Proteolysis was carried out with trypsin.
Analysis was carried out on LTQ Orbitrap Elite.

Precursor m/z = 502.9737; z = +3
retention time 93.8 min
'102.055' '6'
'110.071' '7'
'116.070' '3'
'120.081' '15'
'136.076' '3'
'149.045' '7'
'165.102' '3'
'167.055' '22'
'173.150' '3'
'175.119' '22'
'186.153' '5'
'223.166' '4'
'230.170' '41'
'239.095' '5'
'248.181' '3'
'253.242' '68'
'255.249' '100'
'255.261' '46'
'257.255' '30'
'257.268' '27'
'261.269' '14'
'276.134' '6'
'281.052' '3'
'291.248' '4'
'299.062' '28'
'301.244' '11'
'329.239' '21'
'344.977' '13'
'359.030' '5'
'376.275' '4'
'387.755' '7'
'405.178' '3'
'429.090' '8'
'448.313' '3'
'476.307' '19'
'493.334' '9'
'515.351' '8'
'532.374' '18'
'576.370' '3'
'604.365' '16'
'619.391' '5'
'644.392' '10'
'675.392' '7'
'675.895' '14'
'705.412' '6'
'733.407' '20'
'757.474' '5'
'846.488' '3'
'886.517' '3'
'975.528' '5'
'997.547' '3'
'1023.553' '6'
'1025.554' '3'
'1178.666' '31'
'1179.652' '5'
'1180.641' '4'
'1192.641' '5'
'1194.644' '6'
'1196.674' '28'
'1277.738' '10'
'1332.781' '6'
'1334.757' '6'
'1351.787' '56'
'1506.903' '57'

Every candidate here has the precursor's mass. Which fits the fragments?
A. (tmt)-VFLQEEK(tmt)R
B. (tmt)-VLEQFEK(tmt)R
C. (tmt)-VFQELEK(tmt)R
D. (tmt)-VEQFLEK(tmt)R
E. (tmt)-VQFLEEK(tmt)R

(tmt)-VFQELEK(tmt)R (C). Tally of matched b and y ions: 8 for A, 7 for B, 11 for C, 9 for D and 8 for E.

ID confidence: confident, 99%
Peak labels:
- y1 +R, 175.119
- y2 +K(tmt), 532.374
- y4^2 +LE, 387.755
- y7 +FQE, 1178.666
- b1 +(tmt)-V, 329.239
- b2 +F, 476.307
- b3 +Q, 604.365
- b4 +E, 733.407
- b5 +L, 846.488
- b6 +E, 975.528
- b7 +K(tmt), 1332.781
- y2-17, 515.351
- y3-17, 644.392
- y4-17, 757.474
- y5-17, 886.517
- a1, 301.244
- a2, 448.313
- a3, 576.370
- a4, 705.412
- p, 1506.903
- internal-FQE, 405.178
- immonium E, 102.055
- immonium F, 120.081
- whole tag, 230.170